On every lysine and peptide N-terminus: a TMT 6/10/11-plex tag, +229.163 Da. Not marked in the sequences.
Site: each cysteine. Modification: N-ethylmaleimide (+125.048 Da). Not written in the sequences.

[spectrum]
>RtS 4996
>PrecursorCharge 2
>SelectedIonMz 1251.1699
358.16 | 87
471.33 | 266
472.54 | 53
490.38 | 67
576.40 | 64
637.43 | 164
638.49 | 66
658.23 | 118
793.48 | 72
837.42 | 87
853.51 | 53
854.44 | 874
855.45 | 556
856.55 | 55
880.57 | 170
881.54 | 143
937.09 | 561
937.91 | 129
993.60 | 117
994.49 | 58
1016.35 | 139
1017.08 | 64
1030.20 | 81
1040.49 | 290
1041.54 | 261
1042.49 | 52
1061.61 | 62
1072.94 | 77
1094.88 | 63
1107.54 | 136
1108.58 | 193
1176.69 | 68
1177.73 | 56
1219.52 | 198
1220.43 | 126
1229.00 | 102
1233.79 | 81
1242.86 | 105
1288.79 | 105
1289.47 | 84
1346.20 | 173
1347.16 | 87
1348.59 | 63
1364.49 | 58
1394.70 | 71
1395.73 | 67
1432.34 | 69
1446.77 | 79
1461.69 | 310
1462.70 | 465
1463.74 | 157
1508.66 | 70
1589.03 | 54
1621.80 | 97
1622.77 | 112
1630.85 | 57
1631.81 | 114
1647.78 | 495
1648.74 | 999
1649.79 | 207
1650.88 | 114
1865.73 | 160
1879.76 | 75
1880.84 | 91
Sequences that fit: {"QLPNGDWPQENISGVFNK": "confident"}
Modified residues: only the fixed ones; Formula: C107[13C]8H175N27[15N]2O33; Bond coverage: 10 of 17; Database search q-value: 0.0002; Protein: Lanosterol synthase (Lss, Q8BLN5); Location: 682-699; Species: Mus musculus; Precursor neutral mass: 2500.325 Da
Annotated peaks:
358.16,b1
471.33,b2
490.38,y2
637.43,y3
638.49,y3 iso1
793.48,y5
837.42,b6-NH3
854.44,b6
855.45,b6 iso1
880.57,y6
993.60,y7
994.49,y7 iso1
1016.35,y16++
1040.49,b7
1107.54,y8
1219.52,y9-NH3
1220.43,y9-NH3 iso1
1394.70,b10
1395.73,b10 iso1
1461.69,y11
1508.66,b11
1621.80,b12
1622.77,b12 iso1
1630.85,y12-NH3
1647.78,y12

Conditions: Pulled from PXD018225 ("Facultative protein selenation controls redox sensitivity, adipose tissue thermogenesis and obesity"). Sample from Mus musculus. The protein sample was treated with trypsin for digestion. The fragmentation method was CID, and the measurements were made on LTQ Orbitrap Velos. Fragment masses are of low resolution, good to about 0.5 m/z.